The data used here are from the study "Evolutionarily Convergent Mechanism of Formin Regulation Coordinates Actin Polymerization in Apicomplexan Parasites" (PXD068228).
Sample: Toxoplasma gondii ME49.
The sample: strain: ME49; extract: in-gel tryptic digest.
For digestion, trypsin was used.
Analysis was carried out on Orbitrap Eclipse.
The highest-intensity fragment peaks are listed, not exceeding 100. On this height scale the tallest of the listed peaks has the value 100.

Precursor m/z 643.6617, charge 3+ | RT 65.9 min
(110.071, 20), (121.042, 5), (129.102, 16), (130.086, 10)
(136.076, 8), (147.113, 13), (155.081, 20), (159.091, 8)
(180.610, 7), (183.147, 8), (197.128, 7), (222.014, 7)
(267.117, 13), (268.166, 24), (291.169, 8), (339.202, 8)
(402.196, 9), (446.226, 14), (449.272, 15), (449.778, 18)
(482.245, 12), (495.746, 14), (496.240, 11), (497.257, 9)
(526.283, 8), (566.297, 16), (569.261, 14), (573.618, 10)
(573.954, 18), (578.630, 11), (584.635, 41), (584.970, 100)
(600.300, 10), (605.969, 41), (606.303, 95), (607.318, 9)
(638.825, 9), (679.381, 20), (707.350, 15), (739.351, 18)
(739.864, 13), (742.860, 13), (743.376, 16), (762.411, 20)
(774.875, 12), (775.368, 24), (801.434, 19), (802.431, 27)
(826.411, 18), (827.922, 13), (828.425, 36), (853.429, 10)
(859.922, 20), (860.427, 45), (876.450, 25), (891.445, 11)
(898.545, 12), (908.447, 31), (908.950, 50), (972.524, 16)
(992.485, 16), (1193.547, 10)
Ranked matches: {"IPGLAHFTEHM(ox)LFQGSK": "firm"}
Chemical formula: C88H133N23O24S
Backbone bonds with an ion: 12 of 16
Order taken from the database: H6-F7, T8-E9, F13-Q14, G15-S16
Peaks accounted for:
- 908.95: y16++ isotope
- 605.97: y16+++
- 908.45: y16++
- 876.45: y16-CH4SO++
- 268.17: b3
- 110.07: imm(H)
- 679.38: y6
- 859.92: y15++
- 826.41: y7
- 739.35: y12++
- 573.95: y15+++ isotope
- 566.30: y5
- 129.10: y1-H2O
- 707.35: y12-CH4SO++
- 827.92: y15-CH4SO++
- 147.11: y1
- 482.25: y8++
- 774.88: y13++
- 1193.55: y10
- 573.62: y15+++
- 130.09: y1-NH3
- 402.20: y4-NH3
- 339.20: int PGLA
- 183.15: a2
- 291.17: y3